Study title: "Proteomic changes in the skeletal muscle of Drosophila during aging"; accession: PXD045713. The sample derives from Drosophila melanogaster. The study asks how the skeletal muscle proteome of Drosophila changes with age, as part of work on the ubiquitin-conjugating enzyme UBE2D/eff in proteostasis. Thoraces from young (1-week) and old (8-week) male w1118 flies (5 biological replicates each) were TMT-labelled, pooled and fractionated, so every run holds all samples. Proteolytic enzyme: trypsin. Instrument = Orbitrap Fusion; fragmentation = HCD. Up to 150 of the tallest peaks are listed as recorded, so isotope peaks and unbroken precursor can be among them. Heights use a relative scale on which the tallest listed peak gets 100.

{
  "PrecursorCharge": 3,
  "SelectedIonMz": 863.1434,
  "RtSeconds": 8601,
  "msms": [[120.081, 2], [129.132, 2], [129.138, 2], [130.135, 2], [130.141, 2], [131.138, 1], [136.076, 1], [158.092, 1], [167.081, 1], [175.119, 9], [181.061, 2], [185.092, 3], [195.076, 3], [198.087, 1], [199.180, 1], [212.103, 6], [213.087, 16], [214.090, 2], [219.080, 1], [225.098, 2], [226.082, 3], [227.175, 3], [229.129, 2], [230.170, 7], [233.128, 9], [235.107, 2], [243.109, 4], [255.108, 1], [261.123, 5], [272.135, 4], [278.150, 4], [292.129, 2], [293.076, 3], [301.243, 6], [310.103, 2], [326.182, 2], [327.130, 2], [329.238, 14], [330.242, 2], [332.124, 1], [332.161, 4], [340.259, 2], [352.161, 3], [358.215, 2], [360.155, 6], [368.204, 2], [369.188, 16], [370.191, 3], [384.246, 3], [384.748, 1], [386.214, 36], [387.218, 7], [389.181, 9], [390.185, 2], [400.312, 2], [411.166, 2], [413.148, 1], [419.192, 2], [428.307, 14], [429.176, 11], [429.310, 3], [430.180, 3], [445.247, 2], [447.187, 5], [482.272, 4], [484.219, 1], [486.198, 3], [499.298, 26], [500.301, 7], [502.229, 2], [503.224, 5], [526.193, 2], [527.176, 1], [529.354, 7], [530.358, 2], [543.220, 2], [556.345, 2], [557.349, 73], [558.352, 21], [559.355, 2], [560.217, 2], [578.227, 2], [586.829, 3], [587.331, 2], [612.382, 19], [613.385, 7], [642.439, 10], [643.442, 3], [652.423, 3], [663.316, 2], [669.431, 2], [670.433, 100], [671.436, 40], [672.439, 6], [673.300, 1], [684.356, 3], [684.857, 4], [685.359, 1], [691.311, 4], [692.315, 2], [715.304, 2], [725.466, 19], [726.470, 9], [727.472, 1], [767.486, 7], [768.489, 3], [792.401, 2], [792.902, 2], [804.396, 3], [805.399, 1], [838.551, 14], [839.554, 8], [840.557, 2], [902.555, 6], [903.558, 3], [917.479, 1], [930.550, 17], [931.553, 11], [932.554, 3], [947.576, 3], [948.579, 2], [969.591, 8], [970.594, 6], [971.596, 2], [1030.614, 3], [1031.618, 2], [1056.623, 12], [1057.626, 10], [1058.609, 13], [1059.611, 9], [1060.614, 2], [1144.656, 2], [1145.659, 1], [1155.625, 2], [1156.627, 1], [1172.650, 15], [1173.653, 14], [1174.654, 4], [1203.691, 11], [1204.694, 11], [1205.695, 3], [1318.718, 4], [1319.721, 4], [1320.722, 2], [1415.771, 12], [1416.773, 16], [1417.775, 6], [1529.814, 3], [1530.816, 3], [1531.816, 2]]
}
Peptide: (+229.16)-VVELPYQNPDFSMLLLLPNR
ID confidence: secure, 99%
Modified residues: a TMT 6/10/11-plex tag on the N-terminus | Mass error: +0.0 ppm | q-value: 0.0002
Peak labels: 175.119 (y1); 386.214 (y3); 499.298 (y4); 612.382 (y5); 725.466 (y6); 838.551 (y7); 969.591 (y8); 1056.623 (y9); 1203.691 (y10); 1318.718 (y11); 1415.771 (y12); 1529.814 (y13); 329.238 (b1); 428.307 (b2); 557.349 (b3); 670.433 (b4); 767.486 (b5); 930.550 (b6); 1058.609 (b7); 1172.650 (b8); 158.092 (y1-NH3); 272.135 (y2-NH3); 368.204 (y3-H2O); 369.188 (y3-NH3); 482.272 (y4-NH3); 652.423 (b4-H2O); 1155.625 (b8-NH3); 301.243 (a1); 400.312 (a2); 529.354 (a3); 642.439 (a4); 902.555 (a6); 1030.614 (a7); 1144.656 (a8); 185.092 (internal PD-CO); 199.180 (internal LL-CO); 212.103 (internal NP); 213.087 (internal PD); 219.080 (internal SM); 227.175 (internal LL); 233.128 (internal PY-CO); 235.107 (internal FS); 243.109 (internal QN); 261.123 (internal PY); 292.129 (internal YQ); 327.130 (internal NPD); 332.161 (internal SML); 340.259 (internal LLL); 358.215 (internal MLL); 360.155 (internal PDF); 389.181 (internal PYQ); 445.247 (internal SMLL); 447.187 (internal PDFS); 503.224 (internal PYQN); 578.227 (internal PDFSM); 691.311 (internal PDFSML); 715.304 (internal PYQNPD); 120.081 (immonium F); 136.076 (immonium Y); 230.170 (whole tag); 129.132 (reporter ion); 129.138 (reporter ion); 130.135 (reporter ion); 130.141 (reporter ion); 131.138 (reporter ion); 214.090 (internal PD iso1); 330.242 (b1 iso1); 370.191 (y3-NH3 iso1); 387.218 (y3 iso1); 390.185 (internal PYQ iso1); 429.310 (b2 iso1); 500.301 (y4 iso1); 530.358 (a3 iso1); 558.352 (b3 iso1); 559.355 (b3 iso2); 613.385 (y5 iso1); 643.442 (a4 iso1); 671.436 (b4 iso1); 672.439 (b4 iso2); 692.315 (internal PDFSML iso1); 726.470 (y6 iso1); 727.472 (y6 iso2); 768.489 (b5 iso1); 839.554 (y7 iso1); 840.557 (y7 iso2); 903.558 (a6 iso1); 931.553 (b6 iso1); 932.554 (b6 iso2); 970.594 (y8 iso1); 971.596 (y8 iso2); 1031.618 (a7 iso1); 1057.626 (y9 iso1); 1059.611 (b7 iso1); 1060.614 (b7 iso2); 1145.659 (a8 iso1); 1156.627 (b8-NH3 iso1); 1173.653 (b8 iso1); 1174.654 (b8 iso2); 1204.694 (y10 iso1); 1205.695 (y10 iso2); 1319.721 (y11 iso1); 1320.722 (y11 iso2); 1416.773 (y12 iso1); 1417.775 (y12 iso2); 1530.816 (y13 iso1); 1531.816 (y13 iso2)